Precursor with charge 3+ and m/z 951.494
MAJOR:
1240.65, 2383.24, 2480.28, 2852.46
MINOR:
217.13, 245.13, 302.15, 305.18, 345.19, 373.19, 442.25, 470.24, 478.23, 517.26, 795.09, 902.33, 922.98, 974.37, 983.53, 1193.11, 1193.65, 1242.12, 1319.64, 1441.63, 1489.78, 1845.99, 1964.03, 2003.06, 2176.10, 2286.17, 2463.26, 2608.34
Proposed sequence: PFGAPPPADSAPQQNGQPLRPLVPDASK
ID confidence: very likely, 90%
Close rivals: none close
Mods: none | Molecular formula: C127H198N36O39 | Calculated mass: 2851.4617 Da | Matched intensity: 83% | Bonds covered: 8 of 27 | Protein: PDZ and LIM domain protein 7 (PDLIM7, Q9NR12) | Neutral mass: 2851.460 Da | Residues whose order the peaks leave open: P1-F2, P7-D9, S10-V23, P24-D25, A26-K28
Fragment ions: y24 (2480.28), p (2852.46), y23 (2383.24), y24++ (1240.65), b4 (373.19), b3 (302.15), y22 (2286.17), a4 (345.19), y24-NH3 (2463.26), y5 (517.26), y26 (2608.34), a2 (217.13), b5 (470.24), y19 (2003.06), PPPAD internal (478.23), b2 (245.13), y3 (305.18)

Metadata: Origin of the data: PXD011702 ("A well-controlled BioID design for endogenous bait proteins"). The sample is from Homo sapiens. Proteolysis was carried out with trypsin. The measurements were made on Q Exactive. Fragment peaks have been charge-reduced to 1+ wherever their charge could be determined.